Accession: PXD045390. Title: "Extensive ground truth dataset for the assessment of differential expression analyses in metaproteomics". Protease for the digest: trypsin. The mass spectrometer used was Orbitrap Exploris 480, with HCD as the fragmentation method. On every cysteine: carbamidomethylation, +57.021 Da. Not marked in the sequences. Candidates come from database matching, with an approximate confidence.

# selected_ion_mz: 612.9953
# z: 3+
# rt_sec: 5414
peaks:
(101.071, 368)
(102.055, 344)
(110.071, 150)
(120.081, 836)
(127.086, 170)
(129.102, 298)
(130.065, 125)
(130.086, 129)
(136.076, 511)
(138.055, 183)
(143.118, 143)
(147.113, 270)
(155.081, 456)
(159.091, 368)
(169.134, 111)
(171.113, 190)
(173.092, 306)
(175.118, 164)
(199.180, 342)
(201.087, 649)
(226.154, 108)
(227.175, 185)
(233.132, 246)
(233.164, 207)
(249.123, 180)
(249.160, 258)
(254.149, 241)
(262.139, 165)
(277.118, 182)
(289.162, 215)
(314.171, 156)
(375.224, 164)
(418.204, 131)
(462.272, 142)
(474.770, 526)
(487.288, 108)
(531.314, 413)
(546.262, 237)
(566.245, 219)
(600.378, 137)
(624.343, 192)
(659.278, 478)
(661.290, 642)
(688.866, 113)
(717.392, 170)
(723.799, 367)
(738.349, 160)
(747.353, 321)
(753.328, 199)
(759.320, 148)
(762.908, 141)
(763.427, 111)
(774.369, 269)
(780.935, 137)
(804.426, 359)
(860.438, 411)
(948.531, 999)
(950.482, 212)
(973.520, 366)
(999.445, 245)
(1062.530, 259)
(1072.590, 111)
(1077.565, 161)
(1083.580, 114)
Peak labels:
| m/z | ion |
|---|---|
| 175.118 | y1 |
| 289.162 | y2 |
| 600.378 | y5 |
| 948.531 | y9 |
| 474.770 | y9++ |
| 1077.565 | y10 |
| 624.343 | y12++ |
| 688.866 | y13++ |
| 201.087 | b2 |
| 314.171 | b3 |
| 173.092 | a2 |
| 102.055 | immonium E |
| 110.071 | immonium H |
| 120.081 | immonium F |
Interpretation: AEIFEGLEPGGHVVLNR
ID confidence: confident
Chemical formula: C82H129N23O25
Share of listed intensity explained: 29%
Precursor neutral mass: 1835.964 Da
Probable co-eluting peptide: DSVGWHAPVLIDQEGGR [z=3] - y4 418.204, y5 546.262, y6 661.290, b7 753.328, y7 774.369, b10 1062.530, y10 1083.580